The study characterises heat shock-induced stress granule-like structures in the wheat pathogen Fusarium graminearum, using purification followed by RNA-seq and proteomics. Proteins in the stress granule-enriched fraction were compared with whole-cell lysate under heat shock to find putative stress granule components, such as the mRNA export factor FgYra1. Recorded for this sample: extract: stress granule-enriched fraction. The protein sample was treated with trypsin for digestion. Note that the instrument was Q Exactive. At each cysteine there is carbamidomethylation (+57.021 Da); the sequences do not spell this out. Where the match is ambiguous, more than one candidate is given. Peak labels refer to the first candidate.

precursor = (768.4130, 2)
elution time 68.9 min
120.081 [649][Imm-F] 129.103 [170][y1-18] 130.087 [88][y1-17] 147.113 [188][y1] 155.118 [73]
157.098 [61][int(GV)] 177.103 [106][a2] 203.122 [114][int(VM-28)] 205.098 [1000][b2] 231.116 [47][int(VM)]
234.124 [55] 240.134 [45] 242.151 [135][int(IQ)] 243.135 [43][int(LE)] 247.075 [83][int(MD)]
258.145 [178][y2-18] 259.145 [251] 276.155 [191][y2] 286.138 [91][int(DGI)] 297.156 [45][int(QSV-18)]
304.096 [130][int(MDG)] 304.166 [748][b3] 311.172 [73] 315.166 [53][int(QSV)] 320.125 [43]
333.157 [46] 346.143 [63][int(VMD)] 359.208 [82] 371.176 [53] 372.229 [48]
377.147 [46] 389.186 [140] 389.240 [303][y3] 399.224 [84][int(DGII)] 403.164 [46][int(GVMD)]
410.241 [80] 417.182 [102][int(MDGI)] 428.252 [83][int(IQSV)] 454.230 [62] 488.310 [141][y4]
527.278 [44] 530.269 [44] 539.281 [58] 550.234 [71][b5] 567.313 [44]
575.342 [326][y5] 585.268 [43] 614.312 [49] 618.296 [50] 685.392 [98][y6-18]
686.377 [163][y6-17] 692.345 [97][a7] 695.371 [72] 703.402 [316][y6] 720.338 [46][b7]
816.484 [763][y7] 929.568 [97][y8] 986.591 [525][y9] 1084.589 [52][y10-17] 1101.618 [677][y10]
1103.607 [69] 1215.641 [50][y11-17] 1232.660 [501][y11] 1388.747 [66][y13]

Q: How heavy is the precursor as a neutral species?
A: Neutral mass: 1534.811 Da; formula: (m/z − 1.00728) × 2.

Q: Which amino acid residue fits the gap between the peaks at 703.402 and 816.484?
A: Here the gap is 113.082, a match for leucine or isoleucine (L/I) with its residue mass of 113.084.

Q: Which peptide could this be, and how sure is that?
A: FGVMDGIIQSVLEK
Conf.: 0.99

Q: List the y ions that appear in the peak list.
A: y1, y2, y3, y4, y5, y6, y7, y8, y9, y10, y11 and y13.